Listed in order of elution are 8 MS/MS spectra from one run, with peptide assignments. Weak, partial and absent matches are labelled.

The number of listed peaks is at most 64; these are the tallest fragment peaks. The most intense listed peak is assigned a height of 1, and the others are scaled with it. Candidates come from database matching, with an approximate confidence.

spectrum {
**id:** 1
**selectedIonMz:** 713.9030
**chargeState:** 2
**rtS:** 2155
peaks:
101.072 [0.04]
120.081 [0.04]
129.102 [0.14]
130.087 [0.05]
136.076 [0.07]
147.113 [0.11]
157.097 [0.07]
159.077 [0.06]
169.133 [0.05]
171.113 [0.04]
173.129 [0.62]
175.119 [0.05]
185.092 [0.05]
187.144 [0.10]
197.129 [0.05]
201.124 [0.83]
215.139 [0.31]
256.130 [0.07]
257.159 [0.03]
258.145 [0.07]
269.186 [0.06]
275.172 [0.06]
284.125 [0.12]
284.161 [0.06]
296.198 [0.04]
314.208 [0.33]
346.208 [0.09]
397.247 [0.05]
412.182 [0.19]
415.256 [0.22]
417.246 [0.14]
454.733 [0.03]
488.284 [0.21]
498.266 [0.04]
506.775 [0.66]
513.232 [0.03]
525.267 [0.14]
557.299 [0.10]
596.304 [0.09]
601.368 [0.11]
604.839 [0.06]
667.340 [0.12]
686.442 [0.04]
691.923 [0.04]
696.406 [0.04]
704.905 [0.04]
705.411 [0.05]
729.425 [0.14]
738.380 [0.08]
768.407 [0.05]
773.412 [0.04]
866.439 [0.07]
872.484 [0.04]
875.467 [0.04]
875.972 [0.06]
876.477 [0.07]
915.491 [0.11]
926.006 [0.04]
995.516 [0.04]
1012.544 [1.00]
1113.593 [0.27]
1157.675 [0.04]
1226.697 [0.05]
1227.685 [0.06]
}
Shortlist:
* SLLTPE[Carbamidomethyl]QIAAAQK (0.90)
Calculated mass: 1425.7827 Da | Backbone bonds with an ion: 11 of 12
Interpreted peaks: 101.072 is imm(Q) | 129.102 is y1-H2O | 130.087 is y1-NH3 | 147.113 is y1 | 173.129 is a2 | 187.144 is internal LT-CO | 197.129 is internal LT-H2O | 201.124 is b2 | 215.139 is internal LT | 256.130 is internal PE[Carbamidomethyl]-CO | 257.159 is y2-H2O | 258.145 is y2-NH3 | 275.172 is y2 | 284.125 is internal PE[Carbamidomethyl] | 296.198 is b3-H2O | 314.208 is b3 | 346.208 is y3 | 397.247 is b4-H2O | 412.182 is internal PE[Carbamidomethyl]Q | 415.256 is b4 | 417.246 is y4 | 488.284 is y5 | 498.266 is y9-NH3^2 | 506.775 is y9^2 | 513.232 is internal TPE[Carbamidomethyl]Q | 525.267 is internal PE[Carbamidomethyl]QI | 557.299 is y10^2 | 596.304 is internal PE[Carbamidomethyl]QIA | 601.368 is y6 | 604.839 is y11-H2O^2 | 667.340 is internal PE[Carbamidomethyl]QIAA | 729.425 is y7 | 915.491 is y8 | 995.516 is y9-NH3 | 1012.544 is y9 | 1113.593 is y10

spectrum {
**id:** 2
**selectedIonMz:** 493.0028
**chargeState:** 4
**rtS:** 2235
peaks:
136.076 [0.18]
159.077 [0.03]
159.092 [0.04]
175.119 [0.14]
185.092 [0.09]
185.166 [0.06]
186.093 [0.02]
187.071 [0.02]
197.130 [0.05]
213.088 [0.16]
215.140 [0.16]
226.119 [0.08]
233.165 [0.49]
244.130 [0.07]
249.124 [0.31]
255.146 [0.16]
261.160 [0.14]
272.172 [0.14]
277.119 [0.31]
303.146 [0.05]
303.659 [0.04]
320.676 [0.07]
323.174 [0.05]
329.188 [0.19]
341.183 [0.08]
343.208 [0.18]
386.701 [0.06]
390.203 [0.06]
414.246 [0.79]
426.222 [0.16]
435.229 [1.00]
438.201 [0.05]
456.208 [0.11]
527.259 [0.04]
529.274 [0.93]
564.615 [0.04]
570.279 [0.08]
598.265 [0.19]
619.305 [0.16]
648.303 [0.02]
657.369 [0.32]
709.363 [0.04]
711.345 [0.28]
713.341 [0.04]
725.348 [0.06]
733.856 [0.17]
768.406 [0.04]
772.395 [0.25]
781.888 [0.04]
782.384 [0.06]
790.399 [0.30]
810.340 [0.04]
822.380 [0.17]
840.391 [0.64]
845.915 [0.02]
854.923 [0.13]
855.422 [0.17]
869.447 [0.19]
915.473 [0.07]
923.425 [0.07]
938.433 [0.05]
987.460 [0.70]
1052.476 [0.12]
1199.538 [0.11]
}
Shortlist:
* IFEVYRYD[Methyl]PDKDAAPR (0.50)
* IFEVYR[Methyl]YDPDKDAAPR (0.25)
Same sequence; the site is what is uncertain.
Interpreted peaks, assuming the first: 136.076 is imm(Y) | 159.077 is internal DA-CO | 175.119 is y1 | 185.092 is internal PD-CO | 186.093 is internal PD-CO 13C | 187.071 is internal DA | 213.088 is internal PD | 233.165 is a2 | 244.130 is internal DK | 249.124 is internal FE-CO | 255.146 is y2-NH3 | 261.160 is b2 | 272.172 is y2 | 277.119 is internal FE | 320.676 is y6-NH3^2 | 329.188 is y6^2 | 341.183 is internal PDK | 343.208 is y3 | 386.701 is y7^2 | 390.203 is b3 | 414.246 is y4 | 426.222 is y8-H2O^2 | 435.229 is y8^2 | 456.208 is internal PDKD | 529.274 is y5 | 570.279 is y14^3 | 619.305 is y15^3 | 648.303 is b10-NH3^2 | 657.369 is y6 | 772.395 is y7 | 781.888 is y13-NH3^2 | 782.384 is y13-NH3^2 13C | 790.399 is y13^2 | 845.915 is y14-H2O^2 | 854.923 is y14^2 | 855.422 is y14^2 13C | 869.447 is y8

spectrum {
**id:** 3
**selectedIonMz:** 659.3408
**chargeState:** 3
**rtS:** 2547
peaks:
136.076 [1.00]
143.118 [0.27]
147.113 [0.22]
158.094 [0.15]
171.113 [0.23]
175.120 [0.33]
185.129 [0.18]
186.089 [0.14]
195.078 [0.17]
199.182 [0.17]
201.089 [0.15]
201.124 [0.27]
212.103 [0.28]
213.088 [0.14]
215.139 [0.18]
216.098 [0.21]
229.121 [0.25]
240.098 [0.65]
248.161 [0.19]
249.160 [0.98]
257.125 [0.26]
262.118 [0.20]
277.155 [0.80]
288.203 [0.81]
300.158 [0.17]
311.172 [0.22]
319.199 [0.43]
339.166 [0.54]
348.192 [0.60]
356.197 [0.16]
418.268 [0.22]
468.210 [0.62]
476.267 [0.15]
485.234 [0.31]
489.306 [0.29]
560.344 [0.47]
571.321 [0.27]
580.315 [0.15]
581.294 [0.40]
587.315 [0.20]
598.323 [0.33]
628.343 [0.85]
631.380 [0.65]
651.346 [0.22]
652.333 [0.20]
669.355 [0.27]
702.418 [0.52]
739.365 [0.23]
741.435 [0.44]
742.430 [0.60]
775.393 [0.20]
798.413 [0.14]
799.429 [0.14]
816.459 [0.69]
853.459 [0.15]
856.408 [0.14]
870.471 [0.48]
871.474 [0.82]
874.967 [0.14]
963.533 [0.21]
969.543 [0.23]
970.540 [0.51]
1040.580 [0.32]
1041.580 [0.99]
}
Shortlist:
* [Carbamidomethyl]-QAVEIAETNFNAAAAVATK (0.55)
Interpreted peaks: 147.113 is y1 | 158.094 is a1 | 186.089 is b1 | 201.124 is y4-NH3^2 | 240.098 is b2-NH3 | 248.161 is y2 | 257.125 is b2 | 300.158 is internal AVE | 319.199 is y3 | 339.166 is b3-NH3 | 356.197 is b3 | 418.268 is y4 | 468.210 is b4-NH3 | 485.234 is b4 | 489.306 is y5 | 560.344 is y6 | 580.315 is b5-H2O | 581.294 is b5-NH3 | 598.323 is b5 | 631.380 is y7 | 651.346 is b6-H2O | 652.333 is b6-NH3 | 669.355 is b6 | 702.418 is y8 | 798.413 is b7 | 799.429 is y9-NH3 | 816.459 is y9 | 963.533 is y10

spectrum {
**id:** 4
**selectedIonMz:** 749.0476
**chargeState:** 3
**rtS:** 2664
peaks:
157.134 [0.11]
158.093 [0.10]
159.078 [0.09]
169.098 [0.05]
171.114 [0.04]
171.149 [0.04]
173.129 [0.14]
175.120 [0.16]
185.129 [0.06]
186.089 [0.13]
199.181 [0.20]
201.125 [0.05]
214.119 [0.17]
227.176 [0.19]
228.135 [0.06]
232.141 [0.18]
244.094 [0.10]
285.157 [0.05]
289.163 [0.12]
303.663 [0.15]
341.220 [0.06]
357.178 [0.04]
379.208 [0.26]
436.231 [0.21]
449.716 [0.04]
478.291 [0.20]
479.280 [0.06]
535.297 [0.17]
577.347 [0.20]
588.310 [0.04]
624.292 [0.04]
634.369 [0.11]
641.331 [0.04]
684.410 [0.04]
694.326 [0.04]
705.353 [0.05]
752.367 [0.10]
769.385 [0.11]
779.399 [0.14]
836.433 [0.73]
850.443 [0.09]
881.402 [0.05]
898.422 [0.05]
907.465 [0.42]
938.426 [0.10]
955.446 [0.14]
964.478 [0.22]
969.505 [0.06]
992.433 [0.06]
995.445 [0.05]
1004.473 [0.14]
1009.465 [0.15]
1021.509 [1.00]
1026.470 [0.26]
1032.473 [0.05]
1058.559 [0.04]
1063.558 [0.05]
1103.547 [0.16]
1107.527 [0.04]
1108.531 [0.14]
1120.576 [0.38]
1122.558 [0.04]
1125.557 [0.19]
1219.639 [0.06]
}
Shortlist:
* LLNENGQEGAVVNASD[Carbamidomethyl]VVFGR (0.30)
Interpreted peaks: 158.093 is y1-NH3 | 159.078 is internal AS | 171.114 is internal AV | 175.120 is y1 | 186.089 is internal GQ | 199.181 is a2 | 214.119 is internal VN | 227.176 is b2 | 228.135 is internal LN | 232.141 is y2 | 244.094 is internal NE | 285.157 is internal VNA | 341.220 is b3 | 357.178 is internal LNE | 379.208 is y3 | 577.347 is y5 | 624.292 is b6-NH3 | 641.331 is b6 | 752.367 is b7-NH3 | 769.385 is b7 | 836.433 is y7 | 881.402 is b8-NH3 | 898.422 is b8 | 907.465 is y8 | 938.426 is b9-NH3 | 955.446 is b9 | 1004.473 is y9-NH3 | 1009.465 is b10-NH3 | 1021.509 is y9 | 1103.547 is y10-NH3 | 1108.531 is b11-NH3 | 1120.576 is y10 | 1125.557 is b11 | 1219.639 is y11

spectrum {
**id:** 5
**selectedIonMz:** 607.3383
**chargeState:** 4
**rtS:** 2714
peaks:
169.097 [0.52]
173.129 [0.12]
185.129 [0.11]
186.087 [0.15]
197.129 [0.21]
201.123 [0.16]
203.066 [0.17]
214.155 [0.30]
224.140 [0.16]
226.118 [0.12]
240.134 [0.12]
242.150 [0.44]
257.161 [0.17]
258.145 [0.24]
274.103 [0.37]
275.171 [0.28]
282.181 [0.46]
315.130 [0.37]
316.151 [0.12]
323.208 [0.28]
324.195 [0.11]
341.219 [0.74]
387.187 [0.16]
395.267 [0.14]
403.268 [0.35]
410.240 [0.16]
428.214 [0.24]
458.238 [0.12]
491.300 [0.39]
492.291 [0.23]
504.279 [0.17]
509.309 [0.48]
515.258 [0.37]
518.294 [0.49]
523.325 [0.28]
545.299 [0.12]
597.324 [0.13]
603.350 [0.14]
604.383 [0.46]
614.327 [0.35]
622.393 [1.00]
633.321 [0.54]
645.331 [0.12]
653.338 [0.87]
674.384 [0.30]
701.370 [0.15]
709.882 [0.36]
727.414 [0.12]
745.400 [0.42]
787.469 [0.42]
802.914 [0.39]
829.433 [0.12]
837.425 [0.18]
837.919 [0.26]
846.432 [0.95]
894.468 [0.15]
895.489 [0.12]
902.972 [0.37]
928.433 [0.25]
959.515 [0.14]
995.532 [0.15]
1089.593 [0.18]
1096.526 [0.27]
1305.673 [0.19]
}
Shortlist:
* QLVPAILSDALSENKTLN[Deamidated]DKQK (0.90)
* QLVPAILSDALSEN[Deamidated]KTLNDKQK (0.05)
Same sequence; the site is what is uncertain.
Calculated mass: 2425.3064 Da | Backbone bonds with an ion: 14 of 21
Interpreted peaks, assuming the first: 169.097 is internal PA | 173.129 is internal LS-CO | 185.129 is internal AI | 197.129 is internal VP | 201.123 is internal LS | 203.066 is internal SD | 214.155 is a2 | 224.140 is b2-H2O | 242.150 is b2 | 257.161 is y2-H2O | 258.145 is y2-NH3 | 274.103 is internal SDA | 275.171 is y2 | 282.181 is internal PAI | 316.151 is internal LSD | 323.208 is b3-H2O | 324.195 is b3-NH3 | 341.219 is b3 | 387.187 is internal LSDA | 395.267 is internal PAIL | 403.268 is y3 | 491.300 is b5-H2O | 509.309 is b5 | 518.294 is y4 | 545.299 is y9^2 | 597.324 is internal PAILSD | 604.383 is b6-H2O | 622.393 is b6 | 633.321 is y5 | 653.338 is y11^2 | 701.370 is y12-NH3^2 | 709.882 is y12^2 | 745.400 is y13^2 | 802.914 is y14^2 | 837.425 is y15-H2O^2 | 837.919 is y15-NH3^2 | 846.432 is y15^2 | 894.468 is y16-NH3^2 | 902.972 is y16^2 | 959.515 is y17^2 | 1089.593 is y9 | 1305.673 is y11

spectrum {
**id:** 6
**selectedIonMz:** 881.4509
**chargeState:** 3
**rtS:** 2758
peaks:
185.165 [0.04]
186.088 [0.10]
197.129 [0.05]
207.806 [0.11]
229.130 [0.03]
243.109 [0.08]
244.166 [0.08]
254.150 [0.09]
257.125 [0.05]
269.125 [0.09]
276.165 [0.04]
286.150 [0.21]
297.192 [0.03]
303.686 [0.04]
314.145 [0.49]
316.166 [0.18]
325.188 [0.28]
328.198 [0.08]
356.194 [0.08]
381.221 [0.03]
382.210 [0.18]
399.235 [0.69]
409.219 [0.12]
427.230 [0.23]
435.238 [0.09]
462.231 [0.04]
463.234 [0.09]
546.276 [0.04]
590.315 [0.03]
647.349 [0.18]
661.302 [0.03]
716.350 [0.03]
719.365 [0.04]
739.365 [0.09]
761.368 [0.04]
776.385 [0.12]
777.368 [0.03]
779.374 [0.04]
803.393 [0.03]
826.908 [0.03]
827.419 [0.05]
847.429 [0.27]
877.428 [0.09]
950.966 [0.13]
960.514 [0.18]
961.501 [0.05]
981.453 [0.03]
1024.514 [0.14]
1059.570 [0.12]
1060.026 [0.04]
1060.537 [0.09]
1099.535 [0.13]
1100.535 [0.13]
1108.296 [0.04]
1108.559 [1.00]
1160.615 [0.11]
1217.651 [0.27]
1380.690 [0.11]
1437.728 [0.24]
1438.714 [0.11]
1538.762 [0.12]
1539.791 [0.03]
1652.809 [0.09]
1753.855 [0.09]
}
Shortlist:
* AGGAGIPAFFTNTGYGTVIAEGKE[Carbamidomethyl]TR (0.85)
Calculated mass: 2641.3136 Da | Backbone bonds with an ion: 22 of 25
Interpreted peaks: 186.088 is b3 | 229.130 is a4 | 243.109 is internal GGAG | 257.125 is b4 | 276.165 is y2 | 286.150 is a5 | 314.145 is b5 | 316.166 is internal PAF | 399.235 is a6 | 409.219 is b6-H2O | 427.230 is b6 | 462.231 is y3 | 463.234 is internal PAFF | 590.315 is y4 | 647.349 is y5 | 719.365 is y13^2 | 761.368 is y14-NH3^2 | 776.385 is y6 | 826.908 is y15^2 | 847.429 is y7 | 877.428 is y16^2 | 950.966 is y17^2 | 960.514 is y8 | 1024.514 is y18^2 | 1059.570 is y9 | 1060.026 is y19^2 | 1060.537 is y19^2 13C | 1099.535 is y20-H2O^2 | 1108.559 is y20^2 | 1160.615 is y10 | 1217.651 is y11 | 1380.690 is y12 | 1437.728 is y13 | 1538.762 is y14 | 1652.809 is y15 | 1753.855 is y16

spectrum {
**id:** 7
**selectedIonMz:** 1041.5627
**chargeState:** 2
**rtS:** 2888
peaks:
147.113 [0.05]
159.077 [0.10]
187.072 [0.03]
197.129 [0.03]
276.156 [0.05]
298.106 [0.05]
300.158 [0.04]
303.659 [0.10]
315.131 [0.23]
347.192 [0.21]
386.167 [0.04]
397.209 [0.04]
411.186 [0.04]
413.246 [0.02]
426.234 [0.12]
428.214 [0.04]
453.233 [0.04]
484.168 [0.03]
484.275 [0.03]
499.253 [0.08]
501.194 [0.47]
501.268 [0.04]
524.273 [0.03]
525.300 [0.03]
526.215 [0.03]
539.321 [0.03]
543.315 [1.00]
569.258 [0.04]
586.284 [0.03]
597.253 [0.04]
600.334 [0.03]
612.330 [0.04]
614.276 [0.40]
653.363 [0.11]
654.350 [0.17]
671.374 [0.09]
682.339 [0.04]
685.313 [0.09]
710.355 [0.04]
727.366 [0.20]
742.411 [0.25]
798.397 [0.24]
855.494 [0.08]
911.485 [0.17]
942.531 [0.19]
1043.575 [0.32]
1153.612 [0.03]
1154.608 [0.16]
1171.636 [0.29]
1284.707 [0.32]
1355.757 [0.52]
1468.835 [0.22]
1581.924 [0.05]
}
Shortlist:
* DAQE[Carbamidomethyl]LIALQASLTQPVAEK (0.90)
Calculated mass: 2081.1004 Da | Backbone bonds with an ion: 13 of 18
Interpreted peaks: 147.113 is y1 | 159.077 is a2 | 187.072 is b2 | 197.129 is internal PV | 276.156 is y2 | 298.106 is b3-NH3 | 300.158 is internal E[Carbamidomethyl]L | 315.131 is b3 | 347.192 is y3 | 386.167 is internal AQE[Carbamidomethyl] | 397.209 is internal PVAE | 426.234 is internal TQPV | 428.214 is internal QE[Carbamidomethyl]L | 484.168 is b4-NH3 | 484.275 is internal E[Carbamidomethyl]LIA | 499.253 is internal AQE[Carbamidomethyl]L | 501.194 is b4 | 525.300 is y5-H2O | 543.315 is y5 | 586.284 is a5 | 597.253 is b5-NH3 | 614.276 is b5 | 653.363 is y6-H2O | 654.350 is y6-NH3 | 671.374 is y6 | 727.366 is b6 | 798.397 is b7 | 911.485 is b8 | 1043.575 is y10 | 1153.612 is y11-H2O | 1154.608 is y11-NH3 | 1171.636 is y11 | 1284.707 is y12 | 1355.757 is y13 | 1468.835 is y14 | 1581.924 is y15

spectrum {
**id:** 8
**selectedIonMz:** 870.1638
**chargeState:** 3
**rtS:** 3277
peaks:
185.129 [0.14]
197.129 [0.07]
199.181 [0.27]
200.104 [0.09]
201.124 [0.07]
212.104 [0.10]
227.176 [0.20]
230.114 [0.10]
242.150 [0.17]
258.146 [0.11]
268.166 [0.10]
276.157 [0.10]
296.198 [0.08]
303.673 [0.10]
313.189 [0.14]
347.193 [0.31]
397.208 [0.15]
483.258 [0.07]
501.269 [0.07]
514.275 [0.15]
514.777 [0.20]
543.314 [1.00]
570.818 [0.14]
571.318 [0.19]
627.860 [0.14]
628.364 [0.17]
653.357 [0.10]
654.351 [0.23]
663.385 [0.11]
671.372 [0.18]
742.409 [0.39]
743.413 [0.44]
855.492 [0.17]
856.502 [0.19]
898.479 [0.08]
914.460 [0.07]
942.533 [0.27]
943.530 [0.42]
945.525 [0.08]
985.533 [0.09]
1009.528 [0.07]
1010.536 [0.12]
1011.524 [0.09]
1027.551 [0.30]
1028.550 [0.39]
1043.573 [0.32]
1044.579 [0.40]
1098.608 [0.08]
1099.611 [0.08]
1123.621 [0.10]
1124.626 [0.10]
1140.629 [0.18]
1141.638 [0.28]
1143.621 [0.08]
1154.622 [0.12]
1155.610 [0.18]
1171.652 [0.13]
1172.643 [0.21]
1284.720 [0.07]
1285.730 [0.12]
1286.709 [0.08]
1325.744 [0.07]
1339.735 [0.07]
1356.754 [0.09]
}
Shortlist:
* LLSVK[Carbamyl]DAQELIALQASLTQPVAEK (0.30)
Interpreted peaks: 199.181 is a2 | 227.176 is b2 | 258.146 is y2-H2O | 268.166 is internal PVA | 276.157 is y2 | 296.198 is b3-H2O | 313.189 is internal ALQ | 347.193 is y3 | 397.208 is internal PVAE | 514.275 is b9^2 | 543.314 is y5 | 570.818 is b10^2 | 571.318 is b10^2 13C | 653.357 is y6-H2O | 654.351 is y6-NH3 | 671.372 is y6 | 1009.528 is b9-H2O | 1027.551 is b9 | 1043.573 is y10 | 1044.579 is y10 13C | 1098.608 is y20^2 | 1123.621 is b10-NH3 | 1124.626 is b10-NH3 13C | 1140.629 is b10 | 1154.622 is y11-NH3 | 1171.652 is y11 | 1284.720 is y12

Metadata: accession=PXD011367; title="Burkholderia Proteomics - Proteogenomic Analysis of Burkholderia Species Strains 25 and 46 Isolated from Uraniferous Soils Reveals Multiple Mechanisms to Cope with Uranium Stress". Species: Burkholderia sp. H5.7(2011). Experimental condition: strain: SRS-46; genome: SAMN08567954; material: cells; treatment: uranyl nitrate; dose: 1000 µM uranium; time: 1 day; medium: 4 M medium with 0.04% yeast extract. Protein digestion was performed with trypsin. The data come from Q Exactive.